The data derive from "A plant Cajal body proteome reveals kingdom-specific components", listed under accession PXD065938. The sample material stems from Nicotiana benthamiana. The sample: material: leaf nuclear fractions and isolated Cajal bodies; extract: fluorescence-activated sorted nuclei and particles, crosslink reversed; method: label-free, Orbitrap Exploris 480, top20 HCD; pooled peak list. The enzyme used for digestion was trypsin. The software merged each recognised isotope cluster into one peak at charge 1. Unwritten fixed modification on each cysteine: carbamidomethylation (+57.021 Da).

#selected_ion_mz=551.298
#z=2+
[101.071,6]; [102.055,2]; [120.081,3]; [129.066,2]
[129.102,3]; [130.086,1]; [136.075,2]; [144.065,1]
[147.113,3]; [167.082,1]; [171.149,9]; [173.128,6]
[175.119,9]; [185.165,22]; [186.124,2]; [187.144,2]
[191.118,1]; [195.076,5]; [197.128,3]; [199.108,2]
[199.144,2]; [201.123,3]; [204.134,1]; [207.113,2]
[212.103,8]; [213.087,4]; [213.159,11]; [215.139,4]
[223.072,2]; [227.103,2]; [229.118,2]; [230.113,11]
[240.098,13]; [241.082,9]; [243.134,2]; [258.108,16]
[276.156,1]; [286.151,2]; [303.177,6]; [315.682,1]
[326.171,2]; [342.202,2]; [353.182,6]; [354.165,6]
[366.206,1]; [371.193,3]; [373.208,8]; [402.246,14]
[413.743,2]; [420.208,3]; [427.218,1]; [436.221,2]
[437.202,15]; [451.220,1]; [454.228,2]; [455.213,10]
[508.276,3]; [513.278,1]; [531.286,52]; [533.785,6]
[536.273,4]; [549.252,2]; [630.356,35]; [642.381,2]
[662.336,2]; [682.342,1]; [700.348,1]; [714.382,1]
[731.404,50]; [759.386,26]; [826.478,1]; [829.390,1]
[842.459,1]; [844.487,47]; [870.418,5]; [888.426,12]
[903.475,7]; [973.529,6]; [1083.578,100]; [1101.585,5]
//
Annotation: 101.071 (a1), 102.055 (imm E), 173.128 (TV-CO internal), 175.119 (y1), 187.144 (LT-CO internal), 197.128 (LT-H2O internal), 201.123 (TV internal), 215.139 (LT internal), 229.118 (VE internal), 230.113 (a2), 240.098 (b2-H2O), 241.082 (b2-NH3), 243.134 (EL internal), 258.108 (b2), 286.151 (y2-NH3), 303.177 (y2), 315.682 (y5²⁺), 353.182 (b3-H2O), 354.165 (b3-NH3), 366.206 (y6²⁺), 371.193 (b3), 402.246 (y3), 413.743 (y7-H2O²⁺), 454.228 (b4-H2O), 455.213 (b4-NH3), 513.278 (y4-H2O), 531.286 (y4), 630.356 (y5), 682.342 (b6-H2O), 700.348 (b6), 714.382 (y6-NH3), 731.404 (y6), 826.478 (y7-H2O), 844.487 (y7), 973.529 (y8), 1101.585 (parent)
Candidates:
1. QELTVEVQR (99%)
Modified residues: none | Molecular formula: C46H80N14O17 | Monoisotopic mass: 1100.5826 Da | Backbone bonds with an ion: 8 of 8 | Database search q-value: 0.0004 | Order not fixed by the main ion series: none